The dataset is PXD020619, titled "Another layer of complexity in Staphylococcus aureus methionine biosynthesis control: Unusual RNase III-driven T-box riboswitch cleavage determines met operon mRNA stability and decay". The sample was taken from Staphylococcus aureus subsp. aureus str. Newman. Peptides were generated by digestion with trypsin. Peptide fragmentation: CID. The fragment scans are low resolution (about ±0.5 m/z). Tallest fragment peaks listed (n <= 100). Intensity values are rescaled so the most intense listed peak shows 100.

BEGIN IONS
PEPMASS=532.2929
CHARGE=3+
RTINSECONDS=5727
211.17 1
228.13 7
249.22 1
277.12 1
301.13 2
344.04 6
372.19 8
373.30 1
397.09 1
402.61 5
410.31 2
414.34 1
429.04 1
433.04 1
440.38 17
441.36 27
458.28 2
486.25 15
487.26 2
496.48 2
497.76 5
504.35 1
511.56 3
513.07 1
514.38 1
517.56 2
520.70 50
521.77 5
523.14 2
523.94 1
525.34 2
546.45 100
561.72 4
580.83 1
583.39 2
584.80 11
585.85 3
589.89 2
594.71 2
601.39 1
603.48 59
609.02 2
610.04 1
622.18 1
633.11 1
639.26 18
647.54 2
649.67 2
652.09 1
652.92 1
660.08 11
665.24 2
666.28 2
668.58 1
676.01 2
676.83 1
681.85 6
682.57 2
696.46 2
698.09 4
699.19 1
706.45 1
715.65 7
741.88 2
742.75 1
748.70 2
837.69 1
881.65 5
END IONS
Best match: EFINPLPHISYVR[Label:13C(6)15N(4)] (prob. 0.99)
PTMs: a heavy SILAC label on R13
Chemical formula: C69[13C]6H113N15[15N]4O19
Calculated monoisotopic mass: 1593.8543 Da
Intensity explained: 55%
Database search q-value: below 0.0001
Stretches of unproven order: E1-F2, P7-R13
Peaks accounted for: b(3)-H2O (372.19), b(3)-H2O+i (373.30), y(11)(3+) (440.38), y(7)(2+) (441.36), b(4)-H2O (486.25), y(8)(2+) (497.76), y(9)(2+) (546.45), y(10)(2+) (603.48), y(11)(2+) (660.08), y(7) (881.65)